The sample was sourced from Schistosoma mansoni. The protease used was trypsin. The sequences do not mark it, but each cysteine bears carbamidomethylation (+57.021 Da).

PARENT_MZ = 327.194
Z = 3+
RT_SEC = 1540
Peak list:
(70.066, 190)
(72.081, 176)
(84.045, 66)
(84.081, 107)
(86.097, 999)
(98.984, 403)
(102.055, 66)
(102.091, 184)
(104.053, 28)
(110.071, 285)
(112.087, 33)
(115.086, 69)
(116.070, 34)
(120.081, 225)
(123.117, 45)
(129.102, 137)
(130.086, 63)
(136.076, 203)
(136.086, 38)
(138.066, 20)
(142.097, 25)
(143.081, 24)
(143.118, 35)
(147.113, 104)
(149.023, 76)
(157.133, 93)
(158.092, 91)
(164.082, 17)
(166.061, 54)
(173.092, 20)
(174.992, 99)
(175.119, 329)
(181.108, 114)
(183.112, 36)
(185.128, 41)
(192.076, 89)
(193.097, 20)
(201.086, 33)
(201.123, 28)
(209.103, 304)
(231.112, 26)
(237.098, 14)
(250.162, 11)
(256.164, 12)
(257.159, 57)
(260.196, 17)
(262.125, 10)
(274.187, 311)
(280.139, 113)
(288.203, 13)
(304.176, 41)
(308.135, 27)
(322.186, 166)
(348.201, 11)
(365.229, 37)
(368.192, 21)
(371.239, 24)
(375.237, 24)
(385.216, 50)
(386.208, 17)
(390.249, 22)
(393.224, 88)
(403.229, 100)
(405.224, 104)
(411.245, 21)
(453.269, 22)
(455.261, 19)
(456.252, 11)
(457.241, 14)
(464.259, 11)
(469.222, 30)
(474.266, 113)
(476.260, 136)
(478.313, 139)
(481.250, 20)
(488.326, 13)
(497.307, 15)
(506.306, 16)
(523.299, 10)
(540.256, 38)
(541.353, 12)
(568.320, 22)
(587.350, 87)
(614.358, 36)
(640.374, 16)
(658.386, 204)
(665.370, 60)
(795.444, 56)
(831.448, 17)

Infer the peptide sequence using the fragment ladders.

With m/z 327.194 and charge 3+, the precursor has a neutral mass of 978.560 Da.

y series, read from the C-terminus, starting from water plus a proton (19.018):
y1 175.119: +156.101 = R
y2 274.187: +99.068 = V
y3 403.229: +129.042 = E
y4 474.266: +71.037 = A
y5 587.350: +113.084 = L/I
y6 658.386: +71.036 = A
y7 795.444: +137.058 = H
Subtracting the last y ion from MH+: 184.12 = a gap consistent with A + L/I

The b-ion series, read from the N-terminus, with a start of 1.007 (one proton):
b2 185.128: +184.121 = a gap consistent with A + L/I
b3 322.186: +137.058 = H
b4 393.224: +71.038 = A
b5 506.306: +113.082 = L/I

These singly charged ions give only part of the sequence: <184.121>HALAEVR. I and L are not distinguished.

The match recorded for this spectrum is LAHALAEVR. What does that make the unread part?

184.121: LA, 184.121 by calculation
Peptide mass: 978.561 Da (calculated).

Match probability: 99%
Ion assignments: {"V immonium": 72.081, "E-H2O immonium": 84.045, "L/I immonium": 86.097, "E immonium": 102.055, "H immonium": 110.071, "R-NH3 immonium": 112.087, "a2": 157.133, "y1-NH3": 158.092, "int AE-CO": 173.092, "y1": 175.119, "int AH-CO": 181.108, "b2": 185.128, "int AE": 201.086, "int AH": 209.103, "int ALA": 256.164, "y2-NH3": 257.159, "y2": 274.187, "int AHA": 280.139, "b3-H2O": 304.176, "b3": 322.186, "a4": 365.229, "y3-H2O": 385.216, "b4": 393.224, "y3": 403.229, "y4-H2O": 456.252, "y4-NH3": 457.241, "y4": 474.266, "a5": 478.313, "b5": 506.306, "y5": 587.350, "y6-H2O": 640.374, "y6": 658.386, "y7": 795.444}